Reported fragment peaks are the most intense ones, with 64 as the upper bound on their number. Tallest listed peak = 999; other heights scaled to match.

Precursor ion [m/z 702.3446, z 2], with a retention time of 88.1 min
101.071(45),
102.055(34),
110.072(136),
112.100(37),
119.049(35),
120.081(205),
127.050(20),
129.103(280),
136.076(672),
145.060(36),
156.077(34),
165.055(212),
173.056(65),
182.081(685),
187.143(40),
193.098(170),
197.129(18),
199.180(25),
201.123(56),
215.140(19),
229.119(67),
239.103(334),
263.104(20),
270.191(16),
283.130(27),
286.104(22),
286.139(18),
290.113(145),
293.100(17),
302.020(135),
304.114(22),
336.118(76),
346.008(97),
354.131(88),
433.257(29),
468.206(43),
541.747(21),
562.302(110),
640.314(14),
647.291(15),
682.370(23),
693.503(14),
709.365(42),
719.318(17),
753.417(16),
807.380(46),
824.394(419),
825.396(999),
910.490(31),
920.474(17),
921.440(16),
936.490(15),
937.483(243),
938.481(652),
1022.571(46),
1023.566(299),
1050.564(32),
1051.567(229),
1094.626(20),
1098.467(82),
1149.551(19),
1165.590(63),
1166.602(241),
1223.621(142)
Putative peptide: RLYEFDLIDGY [secure]
PTMs: none
Elemental formula: C66H94N14O20
Calculated mass: 1402.6769 Da
Mass error: -1.6 ppm
Share of listed intensity explained: 40%
Cleavages seen: 9 of 10
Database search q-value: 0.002
From protein: Lanosterol 14-alpha demethylase (CYP51A1, Q16850)
Location: 474-484
Organism: Homo sapiens
Residues the ladder does not order: R1-L2
Peak labels: 182.081: y1, 239.103: y2, 354.131: y3, 270.191: b2, 433.257: b3, 562.302: b4, 709.365: b5, 824.394: b6, 937.483: b7, 1050.564: b8, 1165.590: b9, 336.118: y3-H2O, 807.380: b6-NH3, 1022.571: a8, 286.139: IDG internal, 102.055: imm. E, 120.081: imm. F, 136.076: imm. Y

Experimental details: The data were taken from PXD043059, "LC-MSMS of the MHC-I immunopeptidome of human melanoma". Organism of origin: Homo sapiens. Recorded for this sample: extract: MHC class I immunoprecipitated peptides. Which protease was used? None; the peptides were measured undigested. The experiment used orbitrap as its mass spectrometer.